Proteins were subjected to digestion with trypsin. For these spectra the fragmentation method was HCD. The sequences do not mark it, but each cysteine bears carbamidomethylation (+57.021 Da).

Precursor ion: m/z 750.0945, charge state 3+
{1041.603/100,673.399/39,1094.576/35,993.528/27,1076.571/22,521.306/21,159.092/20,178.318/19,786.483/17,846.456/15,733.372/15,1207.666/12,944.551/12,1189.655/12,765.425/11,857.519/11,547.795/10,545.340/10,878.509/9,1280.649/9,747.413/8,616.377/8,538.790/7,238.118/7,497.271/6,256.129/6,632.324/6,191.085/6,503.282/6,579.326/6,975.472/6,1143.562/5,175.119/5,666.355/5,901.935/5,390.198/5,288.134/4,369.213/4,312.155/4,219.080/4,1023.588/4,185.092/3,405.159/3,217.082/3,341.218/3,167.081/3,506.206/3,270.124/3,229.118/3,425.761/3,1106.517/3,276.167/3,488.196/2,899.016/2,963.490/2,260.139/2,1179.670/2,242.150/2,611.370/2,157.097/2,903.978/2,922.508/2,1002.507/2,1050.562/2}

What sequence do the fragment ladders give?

Precursor m/z = 750.0945, charge = 3+, neutral mass = 2247.262 Da.

y series, reading in from the C-terminus, initial value water plus a proton (19.018):
y1 175.119: +156.101 = R
y2 276.167: +101.048 = T
y(n) 545.340: +269.173 = tentatively L/I + R, order unknown
y(n) 616.377: +71.037 = A
y(n) 673.399: +57.022 = G
y(n) 786.483: +113.084 = L/I
y(n) 857.519: +71.036 = A
y(n) 944.551: +87.032 = S
y(n) 1041.603: +97.052 = P
Difference between MH+ and the last y ion: 1206.67 = an unresolved gap

Series: b; read from: N-terminus; start: a proton (1.007):
b(n) 579.326: +578.319 = an unresolved gap
b(n) 666.355: +87.029 = S
b(n) 765.425: +99.070 = V
b(n) 878.509: +113.084 = L/I
b(n) 993.528: +115.019 = D
b(n) 1094.576: +101.048 = T
b(n) 1207.666: +113.090 = L/I

These singly charged ions give only part of the sequence: {578.319}SVLDTLPSALGA{269.173}TR. Read L as L or I.

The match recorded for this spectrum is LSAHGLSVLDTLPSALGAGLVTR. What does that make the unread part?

LSAHGL accounts for the 578.319 gap (calc. 578.318).
GLV accounts for the 269.173 gap (calc. 269.174).
Its calculated mass is 2247.259 Da, and the precursor gives 2247.262.

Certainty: almost certain, 99%
Annotation: int. PS-CO 157.097, int. PS-H2O 167.081, y1+ 175.119, int. PS 185.092, int. DT 217.082, int. LD 229.118, int. PSA-H2O 238.118, int. ALG 242.150, int. PSA 256.129, y2+ 276.167, int. AGLV 341.218, int. LPSA 369.213, b10++ 497.271, y11++ 521.306, b11-H2O++ 538.790, y5+ 545.340, b11++ 547.795, b6+ 579.326, y6+ 616.377, b7+ 666.355, y7+ 673.399, b8-H2O+ 747.413, b8+ 765.425, y8+ 786.483, y9+ 857.519, b9+ 878.509, y10+ 944.551, b10+ 993.528, y11-H2O+ 1023.588, y11+ 1041.603, b11-H2O+ 1076.571, b11+ 1094.576, a12+ 1179.670, b12-H2O+ 1189.655, b12+ 1207.666
Likely interfering peptide: SMWTFLTELNEK (2+, m/z 749.87): b2+ 219.080, y3+ 390.198, b3+ 405.159, y4+ 503.282, b4+ 506.206, y5+ 632.324, y6+ 733.372, y7+ 846.456, y10+ 1280.649